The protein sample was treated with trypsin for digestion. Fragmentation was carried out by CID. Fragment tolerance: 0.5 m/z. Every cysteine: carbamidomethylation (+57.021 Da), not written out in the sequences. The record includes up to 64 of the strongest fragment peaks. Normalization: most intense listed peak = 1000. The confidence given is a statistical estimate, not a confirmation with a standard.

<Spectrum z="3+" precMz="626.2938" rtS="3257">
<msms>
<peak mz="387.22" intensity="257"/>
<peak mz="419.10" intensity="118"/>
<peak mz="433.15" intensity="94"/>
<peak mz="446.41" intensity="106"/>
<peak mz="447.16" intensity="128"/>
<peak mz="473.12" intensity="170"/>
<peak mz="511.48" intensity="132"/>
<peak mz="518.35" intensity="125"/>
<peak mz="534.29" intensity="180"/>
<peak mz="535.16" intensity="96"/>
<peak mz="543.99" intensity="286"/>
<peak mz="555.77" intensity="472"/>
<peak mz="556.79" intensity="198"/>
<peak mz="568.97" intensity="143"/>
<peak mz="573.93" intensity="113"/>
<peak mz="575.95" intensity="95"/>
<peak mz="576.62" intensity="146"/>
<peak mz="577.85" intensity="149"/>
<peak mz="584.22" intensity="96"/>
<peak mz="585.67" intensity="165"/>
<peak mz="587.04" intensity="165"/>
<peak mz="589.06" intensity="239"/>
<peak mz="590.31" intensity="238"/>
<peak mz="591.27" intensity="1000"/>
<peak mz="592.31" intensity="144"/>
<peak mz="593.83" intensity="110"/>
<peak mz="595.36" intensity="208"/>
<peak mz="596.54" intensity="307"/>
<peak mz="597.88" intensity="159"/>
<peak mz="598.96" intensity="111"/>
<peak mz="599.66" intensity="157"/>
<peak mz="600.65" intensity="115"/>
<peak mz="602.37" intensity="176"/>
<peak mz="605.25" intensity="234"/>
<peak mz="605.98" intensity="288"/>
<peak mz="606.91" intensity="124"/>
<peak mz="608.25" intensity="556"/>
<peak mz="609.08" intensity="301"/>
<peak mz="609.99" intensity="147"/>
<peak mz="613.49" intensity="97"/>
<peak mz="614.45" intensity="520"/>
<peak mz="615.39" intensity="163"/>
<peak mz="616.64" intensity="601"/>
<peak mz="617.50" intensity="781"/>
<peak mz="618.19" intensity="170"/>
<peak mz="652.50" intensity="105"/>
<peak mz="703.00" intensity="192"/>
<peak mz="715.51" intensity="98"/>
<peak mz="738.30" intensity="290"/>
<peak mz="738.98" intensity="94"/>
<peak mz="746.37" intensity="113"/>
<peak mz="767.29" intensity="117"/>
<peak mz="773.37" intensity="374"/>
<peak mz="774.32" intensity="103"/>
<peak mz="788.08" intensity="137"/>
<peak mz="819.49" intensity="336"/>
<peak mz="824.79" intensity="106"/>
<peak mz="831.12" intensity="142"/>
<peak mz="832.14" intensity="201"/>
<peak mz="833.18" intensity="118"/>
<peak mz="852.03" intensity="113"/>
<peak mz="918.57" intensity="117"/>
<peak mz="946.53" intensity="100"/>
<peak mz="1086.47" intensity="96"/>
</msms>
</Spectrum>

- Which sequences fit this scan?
  (ac)-MEVATATEASAPAASGGASR (prob. 99%)

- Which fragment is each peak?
  447.16: y5, 473.12: b4, 534.29: y6, 605.25: y7, 616.64: y14^2, 652.50: y15^2, 703.00: y16^2, 738.30: y17^2, 746.37: b7, 773.37: y9, 774.32: y9 13C, 788.08: y18^2, 852.03: b19^2, 946.53: b9

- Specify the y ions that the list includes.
  y5, y6, y7, y9, y14, y15, y16, y17 and y18.